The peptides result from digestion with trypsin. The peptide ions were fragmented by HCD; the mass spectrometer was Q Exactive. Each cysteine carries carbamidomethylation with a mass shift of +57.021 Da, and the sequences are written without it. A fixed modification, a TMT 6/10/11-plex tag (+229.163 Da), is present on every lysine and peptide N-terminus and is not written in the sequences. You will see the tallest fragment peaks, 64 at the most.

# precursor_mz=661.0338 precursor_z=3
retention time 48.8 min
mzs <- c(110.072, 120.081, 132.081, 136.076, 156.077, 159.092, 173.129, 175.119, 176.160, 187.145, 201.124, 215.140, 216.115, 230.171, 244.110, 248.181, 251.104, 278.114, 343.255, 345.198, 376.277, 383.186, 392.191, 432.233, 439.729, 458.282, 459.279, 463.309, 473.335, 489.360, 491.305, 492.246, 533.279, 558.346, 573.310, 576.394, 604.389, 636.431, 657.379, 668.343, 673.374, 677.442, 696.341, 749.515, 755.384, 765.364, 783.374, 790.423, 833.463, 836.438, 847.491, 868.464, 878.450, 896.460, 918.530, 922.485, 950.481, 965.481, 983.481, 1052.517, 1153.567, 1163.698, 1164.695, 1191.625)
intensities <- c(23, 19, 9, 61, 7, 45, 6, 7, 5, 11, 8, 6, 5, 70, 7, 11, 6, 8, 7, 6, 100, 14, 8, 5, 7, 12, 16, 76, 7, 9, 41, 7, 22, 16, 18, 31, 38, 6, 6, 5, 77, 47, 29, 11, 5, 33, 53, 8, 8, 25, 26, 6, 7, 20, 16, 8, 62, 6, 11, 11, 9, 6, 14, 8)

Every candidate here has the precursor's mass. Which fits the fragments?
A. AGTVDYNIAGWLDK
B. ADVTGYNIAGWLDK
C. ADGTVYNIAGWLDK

AGTVDYNIAGWLDK, listed as A. b and y ions with a match: 11 for A, 9 for B and 9 for C.

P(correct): 0.99
Peak assignments: [(136.076, "Y immonium"), (159.092, "W immonium"), (173.129, "internal TV-CO"), (201.124, "internal TV"), (216.115, "internal GW-CO"), (230.171, "intact tag"), (244.110, "internal GW"), (278.114, "internal YN"), (376.277, "y1"), (459.279, "b3"), (491.305, "y2"), (558.346, "b4"), (604.389, "y3"), (673.374, "b5"), (836.438, "b6"), (847.491, "y5"), (918.530, "y6"), (922.485, "a7"), (950.481, "b7"), (1191.625, "b10")]